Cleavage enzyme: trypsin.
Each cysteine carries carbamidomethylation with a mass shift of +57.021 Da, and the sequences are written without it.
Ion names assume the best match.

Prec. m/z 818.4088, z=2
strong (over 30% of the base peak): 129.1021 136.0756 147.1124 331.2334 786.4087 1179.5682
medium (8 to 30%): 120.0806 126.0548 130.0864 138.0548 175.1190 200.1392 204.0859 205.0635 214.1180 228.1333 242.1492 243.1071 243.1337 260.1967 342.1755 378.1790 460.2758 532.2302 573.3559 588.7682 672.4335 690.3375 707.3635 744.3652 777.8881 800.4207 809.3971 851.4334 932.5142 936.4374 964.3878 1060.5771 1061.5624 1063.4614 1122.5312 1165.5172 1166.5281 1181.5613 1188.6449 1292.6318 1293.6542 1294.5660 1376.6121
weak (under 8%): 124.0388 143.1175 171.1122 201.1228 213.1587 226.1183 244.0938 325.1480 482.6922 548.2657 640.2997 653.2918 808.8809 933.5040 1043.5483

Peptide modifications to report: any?
Yes (oxidation on M2).

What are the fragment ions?
147.1124 (y(1)) | 260.1967 (y(2)) | 331.2334 (y(3)) | 460.2758 (y(4)) | 573.3559 (y(5)) | 672.4335 (y(6)) | 932.5142 (y(8)) | 1060.5771 (y(9)) | 1188.6449 (y(10)) | 205.0635 (b(2)) | 964.3878 (b(8)) | 482.6922 (b(8)^2+) | 1063.4614 (b(9)) | 532.2302 (b(9)^2+) | 588.7682 (b(10)^2+) | 653.2918 (b(11)^2+) | 1376.6121 (b(12)) | 129.1021 (y(1)-H2O) | 130.0864 (y(1)-NH3) | 1043.5483 (y(9)-NH3) | 707.3635 (y(12)-H2O^2+) | 640.2997 (b(6)-CH4SO) | 786.4087 (prec-CH4SO^2+) | 809.3971 (prec-H2O^2+)

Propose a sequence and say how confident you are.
{"GM[+15.9949]QDKQMEVLEAIK": "very strong, 99%"}

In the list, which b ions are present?
b2, b8, b9, b10, b11 and b12.

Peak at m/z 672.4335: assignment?
m/z 672.4335 is identified as y(6), representing the last 6 residues (VLEAIK), charge 1+.